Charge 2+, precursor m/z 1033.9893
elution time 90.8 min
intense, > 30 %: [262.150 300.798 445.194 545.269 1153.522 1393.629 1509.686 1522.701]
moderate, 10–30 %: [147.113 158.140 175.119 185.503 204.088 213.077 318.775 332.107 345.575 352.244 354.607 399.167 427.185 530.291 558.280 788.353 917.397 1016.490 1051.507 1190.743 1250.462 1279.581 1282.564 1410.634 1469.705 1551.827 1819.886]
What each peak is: 147.11 y1, 545.27 y4, 788.35 y7, 917.40 y8, 1153.52 y10, 1282.56 y11, 1410.63 y12, 1509.69 y13, 445.19 b4, 558.28 b5, 1051.51 b9, 1522.70 b14, 427.19 b4-H2O, 332.11 internal SDE, 399.17 internal PWD
Suggested sequence: LSDELVQEHVEGGEPWDK
How sure: confident, 99%
PTMs: none | Elemental formula: C90H135N23O33 | Calculated monoisotopic mass: 2065.9593 Da | Error: +2.3 ppm | Backbone bonds with an ion: 10 of 17 | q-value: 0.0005 | Taxon: Rattus norvegicus | Order not fixed by the main ion series: L1-E4, G12-E14, P15-D17

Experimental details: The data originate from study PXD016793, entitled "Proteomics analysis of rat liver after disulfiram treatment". Organism: Rattus norvegicus. Sample conditions: strain: Sprague-Dawley; material: liver; treatment: none (standard diet alone); dose: 0 mg/kg body weight; medium: standard diet; time: 12 weeks. Digestion enzyme: trypsin. Data were collected with HCD fragmentation on Q Exactive.